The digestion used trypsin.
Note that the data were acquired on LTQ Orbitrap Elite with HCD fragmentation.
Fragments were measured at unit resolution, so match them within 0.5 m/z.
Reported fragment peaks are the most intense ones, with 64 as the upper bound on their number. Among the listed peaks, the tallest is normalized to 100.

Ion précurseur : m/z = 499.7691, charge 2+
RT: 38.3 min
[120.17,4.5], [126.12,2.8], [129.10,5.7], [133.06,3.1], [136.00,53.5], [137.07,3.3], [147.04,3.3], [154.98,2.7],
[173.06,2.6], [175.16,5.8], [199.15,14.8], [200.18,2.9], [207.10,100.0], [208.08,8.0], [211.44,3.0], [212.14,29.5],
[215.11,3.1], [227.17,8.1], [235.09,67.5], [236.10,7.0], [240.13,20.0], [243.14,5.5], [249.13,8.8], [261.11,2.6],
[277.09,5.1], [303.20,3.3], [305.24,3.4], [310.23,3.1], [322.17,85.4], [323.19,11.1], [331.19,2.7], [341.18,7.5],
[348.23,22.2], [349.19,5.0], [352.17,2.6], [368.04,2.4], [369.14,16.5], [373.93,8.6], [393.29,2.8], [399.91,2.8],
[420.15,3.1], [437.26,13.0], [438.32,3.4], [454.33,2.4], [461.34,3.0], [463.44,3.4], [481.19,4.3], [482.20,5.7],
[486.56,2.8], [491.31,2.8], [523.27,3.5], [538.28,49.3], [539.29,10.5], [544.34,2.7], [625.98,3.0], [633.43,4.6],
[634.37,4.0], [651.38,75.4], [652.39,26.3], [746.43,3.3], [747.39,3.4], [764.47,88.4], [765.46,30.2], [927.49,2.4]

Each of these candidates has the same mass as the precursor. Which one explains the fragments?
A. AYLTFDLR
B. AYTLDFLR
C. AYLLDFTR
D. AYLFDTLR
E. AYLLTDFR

E
Matched b and y ions stand at 6 for A, 4 for B, 8 for C, 6 for D and 10 for E.

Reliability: almost certain
Assigned peaks: {"F immonium": 120.17, "Y immonium": 136.00, "y1": 175.16, "a2": 207.10, "b2": 235.09, "y2-17": 305.24, "y2": 322.17, "b3": 348.23, "y6-18^2": 373.93, "y3": 437.26, "y3 13C": 438.32, "b4": 461.34, "y4": 538.28, "y4 13C": 539.29, "b5-18": 544.34, "y5-18": 633.43, "y5": 651.38, "y5 13C": 652.39, "y6-18": 746.43, "y6-17": 747.39, "y6": 764.47, "y6 13C": 765.46, "y7": 927.49}